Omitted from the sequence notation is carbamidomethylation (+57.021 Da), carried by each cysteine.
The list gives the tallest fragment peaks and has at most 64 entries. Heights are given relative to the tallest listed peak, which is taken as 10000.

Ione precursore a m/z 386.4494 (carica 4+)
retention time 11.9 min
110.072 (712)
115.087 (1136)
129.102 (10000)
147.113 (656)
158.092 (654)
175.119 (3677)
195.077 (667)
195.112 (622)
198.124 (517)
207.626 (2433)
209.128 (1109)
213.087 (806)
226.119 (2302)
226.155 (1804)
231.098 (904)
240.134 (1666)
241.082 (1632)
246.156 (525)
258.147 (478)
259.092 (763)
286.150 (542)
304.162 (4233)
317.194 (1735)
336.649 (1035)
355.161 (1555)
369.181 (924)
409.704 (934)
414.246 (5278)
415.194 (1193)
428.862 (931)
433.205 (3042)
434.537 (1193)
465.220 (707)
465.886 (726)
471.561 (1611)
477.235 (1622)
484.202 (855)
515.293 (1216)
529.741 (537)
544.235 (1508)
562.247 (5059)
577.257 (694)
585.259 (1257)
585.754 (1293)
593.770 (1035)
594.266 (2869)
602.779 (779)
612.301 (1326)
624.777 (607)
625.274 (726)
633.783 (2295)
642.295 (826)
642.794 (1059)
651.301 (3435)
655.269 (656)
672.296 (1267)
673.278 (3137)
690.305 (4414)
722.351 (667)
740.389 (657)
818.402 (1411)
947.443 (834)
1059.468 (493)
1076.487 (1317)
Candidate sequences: {"LKPQEEKQEEER": "99%"}
Chemical formula: C64H107N19O25
Theoretical neutral mass: 1541.7686 Da
Error: -0.0 ppm
Bonds covered: 11 of 11
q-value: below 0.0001
Observed mass: 1541.768 Da
Residues the ladder does not order: none
Marked peaks:
ion	m/z
y1 +R	175.119
y2 +E	304.162
y3 +E	433.205
y4 +E	562.247
y5 +Q	690.305
y6 +K	818.402
y6^2+	409.704
y7 +E	947.443
y8 +E	1076.487
y9^2+ +Q	602.779
y10^2+ +P	651.301
y10^3+	434.537
y11^3+ +K	477.235
y1-NH3	158.092
y2-H2O	286.150
y3-H2O	415.194
y4-H2O	544.235
y5-H2O	672.296
y5-NH3	673.278
y5-H2O^2+	336.649
y7-H2O^2+	465.220
y8-NH3	1059.468
y8-H2O^2+	529.741
y9-H2O^2+	593.770
y9-NH3^2+	594.266
y10-H2O^2+	642.295
y10-NH3^2+	642.794
internal PQ-CO	198.124
internal PQ	226.119
internal KP	226.155
internal EE-CO	231.098
internal EK-H2O	240.134
internal EE-H2O	241.082
internal EK	258.147
internal EE	259.092
internal PQE	355.161
internal PQEE	484.202
internal PQEEK	612.301

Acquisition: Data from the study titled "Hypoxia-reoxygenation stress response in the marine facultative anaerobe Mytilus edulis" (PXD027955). Organism(s): Mytilus edulis. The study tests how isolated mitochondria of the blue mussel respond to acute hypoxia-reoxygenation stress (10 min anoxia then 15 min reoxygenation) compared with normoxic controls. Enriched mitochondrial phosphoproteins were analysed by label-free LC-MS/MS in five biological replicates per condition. Conditions of this sample: material: digestive gland mitochondria; extract: phosphoprotein enrichment; treatment: normoxic control. The proteins underwent trypsin digestion. Mass spectrometer used: Q Exactive.